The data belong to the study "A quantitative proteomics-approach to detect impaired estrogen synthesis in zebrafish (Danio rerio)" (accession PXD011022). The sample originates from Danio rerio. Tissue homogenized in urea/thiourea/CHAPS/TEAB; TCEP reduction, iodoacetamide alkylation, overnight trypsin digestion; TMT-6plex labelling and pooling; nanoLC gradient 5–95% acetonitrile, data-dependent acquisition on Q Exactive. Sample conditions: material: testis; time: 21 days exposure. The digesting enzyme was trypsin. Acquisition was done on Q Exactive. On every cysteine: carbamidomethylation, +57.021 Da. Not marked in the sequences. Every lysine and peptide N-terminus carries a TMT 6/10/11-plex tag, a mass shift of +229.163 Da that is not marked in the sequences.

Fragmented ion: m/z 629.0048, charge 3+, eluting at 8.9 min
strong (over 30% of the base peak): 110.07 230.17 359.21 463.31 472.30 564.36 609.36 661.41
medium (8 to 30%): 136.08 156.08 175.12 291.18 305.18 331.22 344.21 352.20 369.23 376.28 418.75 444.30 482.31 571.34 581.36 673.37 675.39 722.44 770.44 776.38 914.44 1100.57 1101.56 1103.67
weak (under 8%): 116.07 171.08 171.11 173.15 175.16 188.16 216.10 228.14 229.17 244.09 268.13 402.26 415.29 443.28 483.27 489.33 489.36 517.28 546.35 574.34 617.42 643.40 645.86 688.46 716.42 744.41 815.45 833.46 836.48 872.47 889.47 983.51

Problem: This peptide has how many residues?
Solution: It has 13 residues.

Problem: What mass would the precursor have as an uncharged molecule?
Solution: 1883.993 Da, from (m/z − 1.00728) × 3.

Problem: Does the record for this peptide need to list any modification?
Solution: Nope.

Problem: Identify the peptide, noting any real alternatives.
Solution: EIHLNESGDPTSK [near certain]

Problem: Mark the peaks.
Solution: immonium H 110.07, NE-CO internal 216.10, LN internal 228.14, tag ion 230.17, NE internal 244.09, b3++ 305.18, a1 331.22, b1 359.21, y1 376.28, b5++ 418.75, a2 444.30, y2 463.31, b2 472.30, b6++ 483.27, y3-H2O 546.35, y3 564.36, a3 581.36, b3 609.36, y4-H2O 643.40, y4 661.41, b4 722.44, y6-H2O 815.45, y6 833.46, b5 836.48
Probable second peptide in the scan: TAVCDIPPR, 2+, precursor 629.34. Ions: y1 175.12, y3 369.23, b2 402.26, y4 482.31, b5 776.38, b6 889.47